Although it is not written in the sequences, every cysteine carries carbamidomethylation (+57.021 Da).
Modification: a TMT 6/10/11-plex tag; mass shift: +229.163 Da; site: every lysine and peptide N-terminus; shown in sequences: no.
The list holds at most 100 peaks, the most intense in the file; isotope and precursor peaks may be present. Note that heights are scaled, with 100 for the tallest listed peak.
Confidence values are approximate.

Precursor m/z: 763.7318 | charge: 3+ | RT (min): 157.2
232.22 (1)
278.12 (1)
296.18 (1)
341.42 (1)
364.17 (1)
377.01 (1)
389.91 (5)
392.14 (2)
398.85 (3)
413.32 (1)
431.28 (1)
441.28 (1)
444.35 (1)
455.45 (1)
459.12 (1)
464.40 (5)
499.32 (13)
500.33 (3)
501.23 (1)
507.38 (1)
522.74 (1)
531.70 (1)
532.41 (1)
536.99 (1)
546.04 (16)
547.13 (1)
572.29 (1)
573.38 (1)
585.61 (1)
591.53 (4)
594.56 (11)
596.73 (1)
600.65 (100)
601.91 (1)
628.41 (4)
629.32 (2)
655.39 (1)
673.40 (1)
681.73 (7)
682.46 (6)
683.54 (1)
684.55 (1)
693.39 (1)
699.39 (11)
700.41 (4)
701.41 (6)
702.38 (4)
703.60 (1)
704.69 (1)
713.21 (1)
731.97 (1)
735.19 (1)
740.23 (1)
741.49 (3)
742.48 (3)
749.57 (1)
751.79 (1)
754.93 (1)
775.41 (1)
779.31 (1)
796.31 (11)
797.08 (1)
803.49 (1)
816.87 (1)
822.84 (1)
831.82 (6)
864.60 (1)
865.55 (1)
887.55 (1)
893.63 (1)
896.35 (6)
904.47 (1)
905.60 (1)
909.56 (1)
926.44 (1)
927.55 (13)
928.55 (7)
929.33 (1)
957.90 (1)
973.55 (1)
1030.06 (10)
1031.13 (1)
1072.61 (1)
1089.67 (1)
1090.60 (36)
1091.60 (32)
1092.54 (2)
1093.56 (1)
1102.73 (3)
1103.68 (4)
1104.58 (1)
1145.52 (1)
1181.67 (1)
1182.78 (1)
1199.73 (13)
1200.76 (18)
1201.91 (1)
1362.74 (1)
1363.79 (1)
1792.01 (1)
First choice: DVGPTPMYPPTYLEPGIGR, 99%
Mass error: +0.9 ppm
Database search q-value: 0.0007
Protein's organism: Homo sapiens
Order not fixed by the main ion series: D1-T5, P10-Y12, P15-R19
Labelled peaks: b_6^2 at 398.85; b_7^2 at 464.40; y_5 at 499.32; y_5 isotope at 500.33; b_8^2 at 546.04; y_11-18^2 at 591.53; b_9^2 at 594.56; y_11^2 at 600.65; y_6 at 628.41; y_6 isotope at 629.32; y_12^2 at 681.73; b_5 at 699.39; b_5 isotope at 700.41; y_7 at 741.49; y_14^2 or b_6 at 796.31; b_13^2 at 831.82; b_7 at 927.55; b_7 isotope at 928.55; b_8 at 1090.60; y_10 at 1102.73; y_11 at 1199.73

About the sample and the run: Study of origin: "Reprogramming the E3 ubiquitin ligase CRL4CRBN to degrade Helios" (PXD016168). The origin of the sample is Homo sapiens. Sample conditions: run type: fraction series; strain: Jurkat; material: cells; health: T-cell acute lymphoblastic leukemia cell line; time: 4 hours; tmt channels: vehicle (DMSO) x3, ALV1 1 µM, ALV2 1 µM; fraction: 10. Digested with trypsin. Mass spectrometer Orbitrap Fusion Lumos, fragmentation CID. Expect fragment mass errors of up to 0.5 m/z.